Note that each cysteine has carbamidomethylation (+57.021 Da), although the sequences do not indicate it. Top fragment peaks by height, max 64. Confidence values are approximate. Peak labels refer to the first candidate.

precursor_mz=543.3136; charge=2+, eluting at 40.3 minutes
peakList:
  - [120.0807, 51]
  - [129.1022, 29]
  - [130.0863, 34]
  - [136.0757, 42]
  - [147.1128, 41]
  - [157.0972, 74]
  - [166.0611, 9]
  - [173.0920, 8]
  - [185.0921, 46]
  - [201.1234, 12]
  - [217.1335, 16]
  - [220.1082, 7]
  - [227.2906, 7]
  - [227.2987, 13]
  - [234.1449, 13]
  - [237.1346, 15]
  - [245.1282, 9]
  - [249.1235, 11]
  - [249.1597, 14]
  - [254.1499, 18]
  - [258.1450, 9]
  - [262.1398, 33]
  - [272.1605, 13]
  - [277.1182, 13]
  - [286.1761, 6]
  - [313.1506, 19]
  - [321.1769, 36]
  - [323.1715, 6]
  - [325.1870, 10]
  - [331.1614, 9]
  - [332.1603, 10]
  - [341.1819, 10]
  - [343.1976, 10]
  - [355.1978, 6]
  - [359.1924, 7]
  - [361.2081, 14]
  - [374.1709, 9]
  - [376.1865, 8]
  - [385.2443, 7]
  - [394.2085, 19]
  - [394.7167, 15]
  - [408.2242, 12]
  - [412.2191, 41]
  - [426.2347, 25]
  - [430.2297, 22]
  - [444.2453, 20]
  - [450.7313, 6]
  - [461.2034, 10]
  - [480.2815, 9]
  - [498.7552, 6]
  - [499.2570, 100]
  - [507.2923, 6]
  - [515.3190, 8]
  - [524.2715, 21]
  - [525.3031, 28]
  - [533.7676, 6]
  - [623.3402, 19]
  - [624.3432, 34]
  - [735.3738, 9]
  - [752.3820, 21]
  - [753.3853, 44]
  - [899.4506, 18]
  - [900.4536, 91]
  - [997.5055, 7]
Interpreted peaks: {"147.11": "y1", "234.14": "y2", "321.18": "y3", "258.15": "b2", "355.20": "b3", "129.10": "y1-H2O", "130.09": "y1-NH3"}
Possible sequences:
1. KEPVPTISSK [50%]
2. GVPGSRRTQK [5%]
More than one peptide fits the precursor and some of the fragments.
Observed mass: 1084.613 Da

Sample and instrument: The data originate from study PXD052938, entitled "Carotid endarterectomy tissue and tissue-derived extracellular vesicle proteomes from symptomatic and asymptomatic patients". Organism of origin: Homo sapiens. Enzymatic digestion was performed using trypsin. The instrument in this experiment was Orbitrap Exploris 480; ions were fragmented by HCD.